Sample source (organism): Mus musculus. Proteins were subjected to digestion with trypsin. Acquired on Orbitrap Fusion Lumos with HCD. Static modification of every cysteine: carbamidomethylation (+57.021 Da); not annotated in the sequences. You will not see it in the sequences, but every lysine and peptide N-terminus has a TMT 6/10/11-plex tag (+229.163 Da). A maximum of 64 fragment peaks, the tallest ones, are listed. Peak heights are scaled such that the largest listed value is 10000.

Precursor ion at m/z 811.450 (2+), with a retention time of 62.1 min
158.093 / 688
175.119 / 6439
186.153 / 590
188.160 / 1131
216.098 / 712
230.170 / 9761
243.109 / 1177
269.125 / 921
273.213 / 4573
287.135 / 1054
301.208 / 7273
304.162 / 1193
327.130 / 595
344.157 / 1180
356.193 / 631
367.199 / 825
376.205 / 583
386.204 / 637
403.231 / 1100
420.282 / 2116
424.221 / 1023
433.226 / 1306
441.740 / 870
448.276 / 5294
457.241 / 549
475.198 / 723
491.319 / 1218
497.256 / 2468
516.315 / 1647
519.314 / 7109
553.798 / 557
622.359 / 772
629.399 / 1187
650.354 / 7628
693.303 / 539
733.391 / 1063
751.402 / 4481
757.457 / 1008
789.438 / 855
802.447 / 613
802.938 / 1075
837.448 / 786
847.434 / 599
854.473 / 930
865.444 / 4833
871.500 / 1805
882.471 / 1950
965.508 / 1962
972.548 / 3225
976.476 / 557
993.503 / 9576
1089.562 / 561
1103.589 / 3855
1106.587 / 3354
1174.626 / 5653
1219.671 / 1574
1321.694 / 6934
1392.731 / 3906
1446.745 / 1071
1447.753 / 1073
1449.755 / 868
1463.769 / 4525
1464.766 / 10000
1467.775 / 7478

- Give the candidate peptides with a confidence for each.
  AFAMTNQILVER 0.99

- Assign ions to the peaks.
  intact tag at 230.170, b7 at 993.503, b4 at 650.354, b1 at 301.208, b3 at 519.314, y11 at 1321.694, y1 at 175.119, y10 at 1174.626, b2 at 448.276, b6 at 865.444, a1 at 273.213, b5 at 751.402, y9 at 1103.589, b8 at 1106.587, y8 at 972.548, a2 at 420.282, a7 at 965.508, y7 at 871.500, y4 at 516.315, b9 at 1219.671, a3 at 491.319, y2 at 304.162, y5 at 629.399, int(TNQ) at 344.157, int(NQ) at 243.109, y3 at 403.231, p-17^2 at 802.938, b5-18 at 733.391, y2-17 at 287.135, y6 at 757.457, y7-17 at 854.473, a6 at 837.448, a4 at 622.359, int(MTNQ) at 475.198, int(TN) at 216.098, y1-17 at 158.093, y3-17 at 386.204, int(NQI) at 356.193, p-18^2 at 802.447, b6-18 at 847.434, b8-17 at 1089.562, b7-17 at 976.476, int(TNQI) at 457.241

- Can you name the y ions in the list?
  y1, y2, y3, y4, y5, y6, y7, y8, y9, y10 and y11.

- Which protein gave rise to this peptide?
  Carbamoyl-phosphate synthase [ammonia], mitochondrial (Cps1, Q8C196), residues 613 to 624.